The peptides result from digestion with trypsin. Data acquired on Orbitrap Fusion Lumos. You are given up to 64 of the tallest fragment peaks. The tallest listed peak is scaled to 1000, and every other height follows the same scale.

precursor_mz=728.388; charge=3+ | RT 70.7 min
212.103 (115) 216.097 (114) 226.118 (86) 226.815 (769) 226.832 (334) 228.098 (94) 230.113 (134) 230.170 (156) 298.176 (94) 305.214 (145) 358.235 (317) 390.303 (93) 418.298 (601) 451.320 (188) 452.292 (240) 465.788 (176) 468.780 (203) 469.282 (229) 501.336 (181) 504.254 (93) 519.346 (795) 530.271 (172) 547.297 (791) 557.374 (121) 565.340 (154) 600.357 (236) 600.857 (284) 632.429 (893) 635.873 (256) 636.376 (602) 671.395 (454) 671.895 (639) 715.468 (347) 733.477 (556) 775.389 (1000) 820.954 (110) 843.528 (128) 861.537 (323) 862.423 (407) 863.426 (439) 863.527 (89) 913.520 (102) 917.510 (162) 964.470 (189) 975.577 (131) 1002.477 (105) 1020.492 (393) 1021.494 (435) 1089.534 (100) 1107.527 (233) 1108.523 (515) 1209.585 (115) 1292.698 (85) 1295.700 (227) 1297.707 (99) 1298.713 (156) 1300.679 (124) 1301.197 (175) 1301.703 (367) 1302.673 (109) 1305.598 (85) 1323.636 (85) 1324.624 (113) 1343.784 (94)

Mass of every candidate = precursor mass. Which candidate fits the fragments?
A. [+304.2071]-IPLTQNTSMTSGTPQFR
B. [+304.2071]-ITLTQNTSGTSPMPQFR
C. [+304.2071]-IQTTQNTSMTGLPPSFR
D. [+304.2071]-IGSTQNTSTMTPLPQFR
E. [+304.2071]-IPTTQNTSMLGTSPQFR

Select B ([+304.2071]-ITLTQNTSGTSPMPQFR). Matched b and y ion counts: 2 for A, 11 for B, 1 for C, 2 for D and 2 for E.

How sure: 99%
Peak assignments: 775.389: y_6, 632.429: b_3, 519.346: b_2, 547.297: y_4, 418.298: b_1, 733.477: b_4, 863.426: y_7 13C, 1021.494: y_9 13C, 862.423: y_7, 1020.492: y_9, 715.468: b_4-H2O, 861.537: b_5, 1107.527: y_10, 501.336: b_2-H2O, 530.271: y_4-NH3, 305.214: intact tag, 230.113: int TQ, 975.577: b_6, 843.528: b_5-H2O, 212.103: int TQ-H2O, 216.097: int NT, 1002.477: y_9-H2O, 390.303: a_1, 226.118: int PQ, 1305.598: y_12-NH3